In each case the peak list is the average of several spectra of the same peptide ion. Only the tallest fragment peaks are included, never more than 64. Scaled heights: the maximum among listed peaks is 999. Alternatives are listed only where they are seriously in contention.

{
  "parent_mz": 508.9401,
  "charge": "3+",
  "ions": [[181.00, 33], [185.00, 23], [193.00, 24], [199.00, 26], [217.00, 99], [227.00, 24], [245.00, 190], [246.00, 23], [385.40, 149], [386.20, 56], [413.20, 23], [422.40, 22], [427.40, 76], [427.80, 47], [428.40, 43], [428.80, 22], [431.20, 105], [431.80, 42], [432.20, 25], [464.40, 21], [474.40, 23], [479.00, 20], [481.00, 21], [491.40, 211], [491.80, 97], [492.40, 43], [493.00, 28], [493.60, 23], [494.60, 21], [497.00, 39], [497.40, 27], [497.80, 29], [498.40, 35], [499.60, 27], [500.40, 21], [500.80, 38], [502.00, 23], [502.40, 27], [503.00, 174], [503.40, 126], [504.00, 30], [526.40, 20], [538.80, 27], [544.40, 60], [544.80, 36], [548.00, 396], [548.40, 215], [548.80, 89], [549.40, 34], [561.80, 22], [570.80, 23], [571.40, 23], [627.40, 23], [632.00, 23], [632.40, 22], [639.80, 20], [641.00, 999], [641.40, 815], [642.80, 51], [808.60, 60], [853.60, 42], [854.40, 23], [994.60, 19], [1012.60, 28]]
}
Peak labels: 498.40 = y4, 627.40 = y5 +E, 853.60 = y7 +PE, 427.40 = y7++, 491.40 = y8++ +K, 548.00 = y9++ +L, 641.00 = y10++ +W, 245.00 = b2 +DE, 431.20 = b3 +W, 544.40 = b4 +L, 413.20 = b3-H2O, 217.00 = a2, 385.40 = y3 or b6++, 503.00 = prec-H2O+++, 854.40 = y7 isotope
Peptide matches:
- DEWLKPEELPIR | 0.99
Mods: none; Formula: C70H109N17O21; Bonds covered: 6 of 11; Source protein: Serine--tRNA ligase, cytoplasmic (sars1, Q6DRC0); Protein positions: 282-293; Protein's organism: Danio rerio; Order taken from the database: D1-E2, P6-E7, L9-R12

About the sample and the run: The sample derives from Danio rerio. MS/MS fragmentation: CID. MS2 resolution: low (0.5 m/z tolerance).